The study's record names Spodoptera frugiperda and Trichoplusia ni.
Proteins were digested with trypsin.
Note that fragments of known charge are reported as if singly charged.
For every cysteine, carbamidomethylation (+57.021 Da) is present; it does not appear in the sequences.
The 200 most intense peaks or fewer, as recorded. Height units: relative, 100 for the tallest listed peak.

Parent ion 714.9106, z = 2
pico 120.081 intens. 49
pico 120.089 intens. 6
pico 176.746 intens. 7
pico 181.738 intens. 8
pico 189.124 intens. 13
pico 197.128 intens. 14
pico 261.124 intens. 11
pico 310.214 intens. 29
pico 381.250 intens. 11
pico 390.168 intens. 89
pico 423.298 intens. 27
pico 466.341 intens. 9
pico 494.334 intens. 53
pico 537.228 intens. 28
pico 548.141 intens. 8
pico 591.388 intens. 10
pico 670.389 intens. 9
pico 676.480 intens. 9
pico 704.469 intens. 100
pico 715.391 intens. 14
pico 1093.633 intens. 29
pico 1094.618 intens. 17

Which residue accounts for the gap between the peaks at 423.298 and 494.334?
The separation is 71.036, consistent with alanine (A) at residue mass 71.037.

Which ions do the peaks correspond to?
Imm-F at 120.081, y2 at 189.124, b2 at 197.128, internal PY at 261.124, b3 at 310.214, internal PYE at 390.168, b4 at 423.298, a5 at 466.341, b5 at 494.334, b6 at 591.388, a7 at 676.480, b7 at 704.469, b10 at 1093.633

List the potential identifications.
  PVLLAPIPYEFVA 99%

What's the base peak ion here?
You are looking at b7 at m/z 704.469, which corresponds to the first 7 residues (PVLLAPI), charge 1+.

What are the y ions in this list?
y2.

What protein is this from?
Large ribosomal subunit protein eL21 (SFRICE_005363, A0A2H1WP35, Spodoptera frugiperda), residues 234 to 246 (shared; other genes: 2).

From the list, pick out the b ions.
b2, b3, b4, b5, b6, b7 and b10.